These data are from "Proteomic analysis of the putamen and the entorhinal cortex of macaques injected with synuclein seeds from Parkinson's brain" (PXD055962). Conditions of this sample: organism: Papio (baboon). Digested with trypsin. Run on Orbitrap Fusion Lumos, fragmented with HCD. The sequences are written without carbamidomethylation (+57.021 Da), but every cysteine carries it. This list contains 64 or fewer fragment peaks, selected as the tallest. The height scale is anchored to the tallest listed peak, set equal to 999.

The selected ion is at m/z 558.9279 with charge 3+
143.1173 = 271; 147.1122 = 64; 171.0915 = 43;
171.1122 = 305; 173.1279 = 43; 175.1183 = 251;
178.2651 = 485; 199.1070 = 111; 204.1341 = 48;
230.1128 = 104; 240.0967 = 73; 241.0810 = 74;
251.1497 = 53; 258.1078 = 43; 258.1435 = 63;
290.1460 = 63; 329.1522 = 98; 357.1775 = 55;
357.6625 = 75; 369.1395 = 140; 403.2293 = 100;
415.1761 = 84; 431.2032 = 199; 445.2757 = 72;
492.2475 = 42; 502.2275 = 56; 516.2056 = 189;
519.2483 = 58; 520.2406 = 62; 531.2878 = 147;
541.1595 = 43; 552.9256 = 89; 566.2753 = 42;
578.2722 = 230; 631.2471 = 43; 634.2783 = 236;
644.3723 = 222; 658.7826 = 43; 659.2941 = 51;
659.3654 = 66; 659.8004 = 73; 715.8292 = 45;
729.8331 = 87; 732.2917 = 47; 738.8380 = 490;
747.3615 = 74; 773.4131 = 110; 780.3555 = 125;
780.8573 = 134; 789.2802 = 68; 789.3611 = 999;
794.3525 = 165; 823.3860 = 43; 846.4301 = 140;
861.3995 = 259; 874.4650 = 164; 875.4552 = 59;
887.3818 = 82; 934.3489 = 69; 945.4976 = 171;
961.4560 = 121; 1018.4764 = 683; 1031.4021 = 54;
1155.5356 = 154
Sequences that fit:
- PTGTYHGDSDLQLDR (0.99)
Chemical formula: C70H107N21O27 | Calculated monoisotopic mass: 1673.7645 Da | Bond coverage: 12 of 14 | Measured neutral mass: 1673.762 Da | Termini: one end was not made by the enzyme | Order not shown by the fragments: G3-T4, S9-D10
Labelled peaks: y1 +R = 175.1183, y2 +D = 290.1460, y3 +L = 403.2293, y4 +Q = 531.2878, y5 +L = 644.3723, y7 +SD = 846.4301, y8 +D = 961.4560, y9 +G = 1018.4764, y10 +H = 1155.5356, y10++ = 578.2722, y11++ +Y = 659.8004, y13++ +GT = 738.8380, y14++ +T = 789.3611, b2 +PT = 199.1070, b4 +GT = 357.1775, b5 +Y = 520.2406, b6++ +H = 329.1522, b7++ +G = 357.6625, b8++ +D = 415.1761, b10 +SD = 1031.4021, b10++ = 516.2056, y13-H2O++ = 729.8331, y14-H2O++ = 780.3555, b5-H2O = 502.2275, a2 = 171.1122, a5 = 492.2475, prec-H2O+++ = 552.9256, y14-H2O++ isotope = 780.8573